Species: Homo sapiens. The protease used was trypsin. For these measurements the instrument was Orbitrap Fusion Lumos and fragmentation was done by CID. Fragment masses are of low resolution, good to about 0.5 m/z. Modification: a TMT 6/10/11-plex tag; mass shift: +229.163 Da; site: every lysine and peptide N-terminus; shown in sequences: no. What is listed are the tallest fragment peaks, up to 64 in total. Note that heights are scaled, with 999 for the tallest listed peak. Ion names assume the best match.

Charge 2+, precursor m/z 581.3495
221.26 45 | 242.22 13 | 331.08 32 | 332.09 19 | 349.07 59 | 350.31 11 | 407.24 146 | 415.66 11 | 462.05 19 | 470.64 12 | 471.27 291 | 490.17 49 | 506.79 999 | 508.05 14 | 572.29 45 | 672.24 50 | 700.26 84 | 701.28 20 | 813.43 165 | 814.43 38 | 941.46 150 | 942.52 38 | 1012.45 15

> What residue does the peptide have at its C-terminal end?
M, that is, methionine.

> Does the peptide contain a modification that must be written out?
Negative.

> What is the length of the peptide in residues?
The peptide is 8 residues long.

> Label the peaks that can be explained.
331.08 (y3-H2O); 349.07 (y3); 490.17 (b2); 572.29 (prec-H2O++); 672.24 (y6); 700.26 (b4); 701.28 (b4 M+1); 813.43 (b5); 814.43 (b5 M+1); 941.46 (b6); 942.52 (b6 M+1); 1012.45 (b7)

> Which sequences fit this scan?
LFPLIQAM - 99%

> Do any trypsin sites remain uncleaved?
Missed cleavages: none.

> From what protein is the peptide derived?
Polyadenylate-binding protein 1 (PABPC1, P11940), residues 566 to 573; number of other genes with the same peptide: 1.